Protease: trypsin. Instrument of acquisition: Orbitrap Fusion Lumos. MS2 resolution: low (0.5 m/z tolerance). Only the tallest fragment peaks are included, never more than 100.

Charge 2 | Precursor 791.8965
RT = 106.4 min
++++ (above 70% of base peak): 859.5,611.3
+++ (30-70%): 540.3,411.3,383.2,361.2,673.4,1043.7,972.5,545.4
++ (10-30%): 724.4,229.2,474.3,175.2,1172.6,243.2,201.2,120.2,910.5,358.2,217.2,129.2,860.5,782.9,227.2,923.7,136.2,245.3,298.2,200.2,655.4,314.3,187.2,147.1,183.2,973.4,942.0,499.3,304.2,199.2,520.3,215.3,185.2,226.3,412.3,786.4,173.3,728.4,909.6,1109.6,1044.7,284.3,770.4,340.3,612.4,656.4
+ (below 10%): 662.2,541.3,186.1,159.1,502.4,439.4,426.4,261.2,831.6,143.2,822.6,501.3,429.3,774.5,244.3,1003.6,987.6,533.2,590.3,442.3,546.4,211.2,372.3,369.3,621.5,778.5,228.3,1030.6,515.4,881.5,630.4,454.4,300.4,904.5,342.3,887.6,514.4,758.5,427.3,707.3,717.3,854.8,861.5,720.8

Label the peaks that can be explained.
175.2: y1; 304.2: y2; 361.2: y3; 474.3: y4; 545.4: y5; 673.4: y6; 859.5: y7; 972.5: y8; 1043.7: y9; 1172.6: y10; 183.2: b2; 298.2: b3; 411.3: b4; 540.3: b5; 611.3: b6; 724.4: b7; 910.5: b8; 1109.6: b10; 655.4: y6-H2O; 383.2: a4; 782.9: precursor-H2O²⁺; 159.1: W immonium; 412.3: b4 iso1; 541.3: b5 iso1; 546.4: y5 iso1; 612.4: b6 iso1; 860.5: y7 iso1; 973.4: y8 iso1; 1044.7: y9 iso1

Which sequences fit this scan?
(pyro)-QADIEALWQAIGER
Confidence: confident